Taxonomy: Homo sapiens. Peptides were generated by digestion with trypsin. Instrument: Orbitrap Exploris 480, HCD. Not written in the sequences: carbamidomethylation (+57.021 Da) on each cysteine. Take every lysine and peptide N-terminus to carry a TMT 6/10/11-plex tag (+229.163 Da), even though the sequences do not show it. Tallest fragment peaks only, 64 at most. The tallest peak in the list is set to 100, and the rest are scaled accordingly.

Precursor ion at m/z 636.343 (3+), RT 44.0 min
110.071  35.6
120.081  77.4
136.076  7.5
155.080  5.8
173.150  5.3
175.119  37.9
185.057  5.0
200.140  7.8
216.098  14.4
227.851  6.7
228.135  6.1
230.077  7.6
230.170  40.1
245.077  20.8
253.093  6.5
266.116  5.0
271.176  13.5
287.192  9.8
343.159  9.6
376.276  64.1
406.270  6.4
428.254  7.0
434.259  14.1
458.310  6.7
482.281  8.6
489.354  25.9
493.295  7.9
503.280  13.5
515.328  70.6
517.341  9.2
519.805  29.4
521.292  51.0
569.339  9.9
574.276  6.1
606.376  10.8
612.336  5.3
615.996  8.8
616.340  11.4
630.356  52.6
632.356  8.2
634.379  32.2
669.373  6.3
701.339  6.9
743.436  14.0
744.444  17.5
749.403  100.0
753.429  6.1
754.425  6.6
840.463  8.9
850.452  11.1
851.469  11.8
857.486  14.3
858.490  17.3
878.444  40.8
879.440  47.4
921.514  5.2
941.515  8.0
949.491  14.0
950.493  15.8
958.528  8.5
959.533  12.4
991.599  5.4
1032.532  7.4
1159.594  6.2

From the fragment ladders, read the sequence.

Precursor neutral mass is 1906.007 Da (m/z 636.343, charge state 3+).

y ladder, starting at 19.018 for water plus a proton, read from the C-terminus:
y1 175.119: +156.101 = R
y(n) 458.310: +283.191 = a gap (residues unknown)
y(n) 515.328: +57.018 = G
y(n) 630.356: +115.028 = a mass that would fit D
y(n) 743.436: +113.080 = L/I
y(n) 857.486: +114.050 = N
y(n) 958.528: +101.042 = T
Last y ion to MH+: 948.49 = a gap (residues unknown)

b-ion series, N-terminus onward, starting at 1.007 (a proton):
b1 287.192: +286.185 = G with the terminal +229.16
b2 434.259: +147.067 = F
b3 521.292: +87.033 = S
b4 634.379: +113.087 = L/I
b5 749.403: +115.024 = D
b6 878.444: +129.041 = E
b7 949.491: +71.047 = A

The steps fix GFSLDEATNL{115.028}G{283.191}R, where a mass stands for residues that they leave open. Each L may be isoleucine.

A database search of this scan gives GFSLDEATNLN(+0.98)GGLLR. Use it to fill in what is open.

115.028 = N(+0.98) (calculated 115.027)
283.191 = GLL (calculated 283.190)
Calculated mass 1906.000 Da; observed 1906.007 Da.

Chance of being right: 0.99
Matched peaks: 120.081 [imm(F)]; 175.119 [y1]; 200.140 [internal NL-CO]; 216.098 [internal TN]; 228.135 [internal NL]; 230.077 [internal N(+0.98)GG]; 230.170 [cleaved tag]; 245.077 [internal DE]; 271.176 [y2-NH3]; 287.192 [b1]; 343.159 [internal NLN(+0.98)]; 406.270 [a2]; 434.259 [b2]; 458.310 [y4]; 493.295 [a3]; 503.280 [b3-H2O]; 515.328 [y5]; 521.292 [b3]; 606.376 [a4]; 630.356 [y6]; 634.379 [b4]; 743.436 [y7]; 749.403 [b5]; 840.463 [y8-NH3]; 850.452 [a6]; 857.486 [y8]; 878.444 [b6]; 941.515 [y9-NH3]; 949.491 [b7]; 950.493 [b7 13C]; 958.528 [y9]; 1032.532 [b8-H2O]